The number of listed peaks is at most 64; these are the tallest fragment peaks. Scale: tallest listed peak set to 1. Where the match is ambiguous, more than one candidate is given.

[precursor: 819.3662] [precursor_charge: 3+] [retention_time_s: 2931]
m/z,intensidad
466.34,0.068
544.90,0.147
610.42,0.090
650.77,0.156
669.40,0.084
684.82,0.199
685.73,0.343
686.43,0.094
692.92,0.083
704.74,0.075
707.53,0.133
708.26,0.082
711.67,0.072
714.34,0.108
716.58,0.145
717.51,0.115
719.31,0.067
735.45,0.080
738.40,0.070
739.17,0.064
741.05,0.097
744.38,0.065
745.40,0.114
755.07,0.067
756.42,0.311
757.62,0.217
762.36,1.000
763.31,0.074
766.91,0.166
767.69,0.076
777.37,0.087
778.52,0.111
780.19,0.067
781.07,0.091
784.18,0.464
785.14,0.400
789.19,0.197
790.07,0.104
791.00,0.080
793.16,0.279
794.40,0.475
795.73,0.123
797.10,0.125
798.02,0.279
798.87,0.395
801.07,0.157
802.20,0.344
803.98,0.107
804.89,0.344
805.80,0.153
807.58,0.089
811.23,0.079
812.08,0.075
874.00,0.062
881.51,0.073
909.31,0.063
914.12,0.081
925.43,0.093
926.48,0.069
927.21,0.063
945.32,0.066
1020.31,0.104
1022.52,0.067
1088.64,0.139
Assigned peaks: 544.90 -> y_9++; 669.40 -> y_6; 684.82 -> b_11++; 762.36 -> y_19+++; 798.02 -> y_14++; 925.43 -> y_8; 1020.31 -> b_8; 1088.64 -> y_9
Best candidate: [Carbamidomethyl]-DERFEQSASNFYQQQAEGHK
Confidence: 0.25

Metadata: Digestion of the proteins employed trypsin. These are CID spectra. Fragment masses are of low resolution, good to about 0.5 m/z.